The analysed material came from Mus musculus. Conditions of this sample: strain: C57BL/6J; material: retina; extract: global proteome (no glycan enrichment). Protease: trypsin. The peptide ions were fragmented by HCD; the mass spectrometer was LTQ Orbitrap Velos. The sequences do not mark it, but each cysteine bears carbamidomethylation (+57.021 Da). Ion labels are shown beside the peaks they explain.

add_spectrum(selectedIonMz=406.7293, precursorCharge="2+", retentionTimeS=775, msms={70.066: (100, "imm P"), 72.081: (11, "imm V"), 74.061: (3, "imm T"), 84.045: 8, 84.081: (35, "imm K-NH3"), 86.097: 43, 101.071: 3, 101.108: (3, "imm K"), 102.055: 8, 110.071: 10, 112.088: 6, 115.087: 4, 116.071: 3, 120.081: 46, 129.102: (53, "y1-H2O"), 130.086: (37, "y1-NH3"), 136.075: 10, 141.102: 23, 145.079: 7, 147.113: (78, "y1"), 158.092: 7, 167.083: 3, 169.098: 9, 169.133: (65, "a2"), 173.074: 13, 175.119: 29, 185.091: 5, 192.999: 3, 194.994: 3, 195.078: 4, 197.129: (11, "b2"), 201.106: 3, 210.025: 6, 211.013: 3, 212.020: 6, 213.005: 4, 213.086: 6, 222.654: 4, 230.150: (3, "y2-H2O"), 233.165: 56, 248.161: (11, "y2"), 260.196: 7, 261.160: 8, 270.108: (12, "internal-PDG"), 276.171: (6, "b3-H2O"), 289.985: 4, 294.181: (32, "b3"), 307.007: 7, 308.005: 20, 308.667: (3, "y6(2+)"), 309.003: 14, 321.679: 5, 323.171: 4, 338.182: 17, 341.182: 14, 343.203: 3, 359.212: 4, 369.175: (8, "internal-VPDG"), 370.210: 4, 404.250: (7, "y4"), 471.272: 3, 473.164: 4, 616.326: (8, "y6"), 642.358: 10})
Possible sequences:
* PVPDGVTK (fairly confident)
Mods: none; Monoisotopic mass: 811.4440 Da; Error: +0.1 ppm; Backbone bonds with an ion: 5 of 7